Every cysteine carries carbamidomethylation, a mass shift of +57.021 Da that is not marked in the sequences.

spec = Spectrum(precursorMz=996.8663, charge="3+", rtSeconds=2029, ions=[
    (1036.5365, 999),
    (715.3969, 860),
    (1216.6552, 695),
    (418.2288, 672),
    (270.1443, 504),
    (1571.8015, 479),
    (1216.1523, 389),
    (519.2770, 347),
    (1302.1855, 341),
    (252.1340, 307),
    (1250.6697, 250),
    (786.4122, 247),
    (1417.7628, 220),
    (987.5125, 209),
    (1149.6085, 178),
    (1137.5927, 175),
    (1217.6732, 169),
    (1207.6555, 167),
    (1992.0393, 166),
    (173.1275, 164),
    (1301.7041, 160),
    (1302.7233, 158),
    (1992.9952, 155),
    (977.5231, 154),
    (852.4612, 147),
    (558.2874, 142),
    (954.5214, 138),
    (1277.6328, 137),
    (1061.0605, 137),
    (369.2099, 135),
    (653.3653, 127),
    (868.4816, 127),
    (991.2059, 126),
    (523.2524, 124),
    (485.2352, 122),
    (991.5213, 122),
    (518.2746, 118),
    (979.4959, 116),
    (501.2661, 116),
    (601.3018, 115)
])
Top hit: VTSVGNPTIKPHSVPSHTLPSHPVTPSSK
Assignment confidence: fairly high, 90%
Could also be: none
PTMs: none
Monoisotopic mass: 2987.5829 Da
Precursor error: -1.9 ppm
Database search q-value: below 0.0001
Species: Homo sapiens
Residues the ladder does not order: V1-V4, G5-N6, P7-K10, P11-V14, P15-H17, P20-S21, P23-V24, P26-K29
Peak labels: y4 418.2288; y5 519.2770; y7 715.3969; y8 852.4612; y10 1036.5365; y11 1149.6085; y12 1250.6697; y15 1571.8015; y15++ 786.4122; y19 1992.0393; y23++ 1216.1523; y25++ 1301.7041; b6 558.2874; b14 1417.7628; b22++ 1137.5927; y5-H2O 501.2661; y19-H2O++ 987.5125; y23-NH3++ 1207.6555; b3-H2O 270.1443; b4-H2O 369.2099; a2 173.1275; parent-NH3+++ 991.2059; internal-PHSVP 518.2746; y23++ isotope 1216.6552

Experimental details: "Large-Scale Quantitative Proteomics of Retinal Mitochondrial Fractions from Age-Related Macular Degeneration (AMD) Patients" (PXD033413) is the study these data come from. The sample comes from Homo sapiens. Sample conditions: material: retinal pigment epithelium, organelle-enriched fraction; clinical group: early AMD (Minnesota Grading System stage 2). Proteins were proteolysed with trypsin. The peptides were measured on Orbitrap Fusion Lumos.